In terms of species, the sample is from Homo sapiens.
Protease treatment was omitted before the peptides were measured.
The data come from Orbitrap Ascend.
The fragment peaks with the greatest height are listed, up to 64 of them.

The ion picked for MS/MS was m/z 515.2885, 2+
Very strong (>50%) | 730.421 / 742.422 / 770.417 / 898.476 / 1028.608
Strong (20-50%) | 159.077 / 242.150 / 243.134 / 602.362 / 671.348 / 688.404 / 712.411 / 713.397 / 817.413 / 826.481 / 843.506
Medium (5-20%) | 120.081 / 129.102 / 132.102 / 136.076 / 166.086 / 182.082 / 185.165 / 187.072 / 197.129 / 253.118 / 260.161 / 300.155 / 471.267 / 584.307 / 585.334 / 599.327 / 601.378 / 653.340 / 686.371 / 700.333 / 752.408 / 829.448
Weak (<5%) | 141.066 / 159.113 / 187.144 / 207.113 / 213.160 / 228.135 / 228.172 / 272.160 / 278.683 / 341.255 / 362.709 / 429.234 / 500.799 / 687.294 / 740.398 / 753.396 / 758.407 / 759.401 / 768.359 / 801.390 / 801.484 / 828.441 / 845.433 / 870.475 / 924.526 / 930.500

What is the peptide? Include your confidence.
* DALQRSVQL [almost certain, 99%]

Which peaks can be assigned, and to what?
ion	m/z
y1	132.102
y2	260.161
y5	602.362
y6	730.421
y7	843.506
b2	187.072
b3	300.155
b6	671.348
b7	770.417
b8	898.476
y2-H2O	242.150
y2-NH3	243.134
y4-NH3	429.234
y5-NH3	585.334
y6-H2O	712.411
y6-NH3	713.397
y7-NH3	826.481
b6-H2O	653.340
b7-H2O	752.408
b7-NH3	753.396
a2	159.077
a3	272.160
a7	742.422
a8	870.475
internal VQ	228.135
internal QRSV	471.267